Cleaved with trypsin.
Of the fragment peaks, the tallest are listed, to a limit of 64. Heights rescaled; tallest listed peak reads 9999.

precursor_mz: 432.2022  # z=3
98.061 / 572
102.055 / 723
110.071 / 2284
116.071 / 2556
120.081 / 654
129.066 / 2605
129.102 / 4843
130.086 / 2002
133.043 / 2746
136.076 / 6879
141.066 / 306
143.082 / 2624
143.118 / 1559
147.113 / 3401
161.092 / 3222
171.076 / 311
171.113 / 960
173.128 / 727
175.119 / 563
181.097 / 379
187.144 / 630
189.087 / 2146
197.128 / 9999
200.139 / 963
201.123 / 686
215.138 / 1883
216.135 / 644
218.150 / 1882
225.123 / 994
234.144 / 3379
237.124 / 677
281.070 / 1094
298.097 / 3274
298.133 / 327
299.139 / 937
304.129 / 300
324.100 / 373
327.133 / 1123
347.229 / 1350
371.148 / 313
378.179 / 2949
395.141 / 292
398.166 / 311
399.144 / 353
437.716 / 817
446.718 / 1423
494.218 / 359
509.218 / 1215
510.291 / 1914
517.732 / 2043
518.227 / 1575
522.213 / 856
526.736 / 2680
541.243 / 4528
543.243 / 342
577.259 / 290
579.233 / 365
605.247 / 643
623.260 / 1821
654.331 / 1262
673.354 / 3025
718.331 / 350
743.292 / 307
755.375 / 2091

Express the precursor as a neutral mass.
Subtract 1.00728 from the m/z and multiply the result by 3: 1293.585 Da.

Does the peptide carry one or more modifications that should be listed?
Yes, as follows: carbamidomethylation on C3 and carbamidomethylation on C8.

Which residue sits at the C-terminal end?
Lysine, written K.

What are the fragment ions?
147.113 [y1 +K] | 218.150 [y2 +A] | 378.179 [y3 +C(cam)] | 541.243 [y4 +Y] | 654.331 [y5 +L] | 755.375 [y6 +T] | 446.718 [y7²⁺ +H] | 526.736 [y8²⁺ +C(cam)] | 129.102 [y1-H2O] | 130.086 [y1-NH3] | 200.139 [y2-H2O] | 201.123 [y2-NH3] | 437.716 [y7-H2O²⁺] | 517.732 [y8-H2O²⁺] | 518.227 [y8-NH3²⁺] | 225.123 [b2-H2O] | 522.213 [b4-H2O] | 623.260 [b5-H2O] | 102.055 [a1] | 215.138 [a2] | 298.097 [internal C(cam)H] | 324.100 [internal YC(cam)] | 395.141 [internal YC(cam)A] | 399.144 [internal C(cam)HT] | 110.071 [immonium H] | 133.043 [immonium C(cam)] | 136.076 [immonium Y]

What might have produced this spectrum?
#1 EIC(cam)HTLYC(cam)AK | 0.99

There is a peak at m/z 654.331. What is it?
The ion observed at m/z 654.331 is y5. It represents the last 5 residues (LYCAK), charge 1+.

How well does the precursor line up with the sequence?
Calculated m/z 432.2021 implies an error of +0.1 ppm.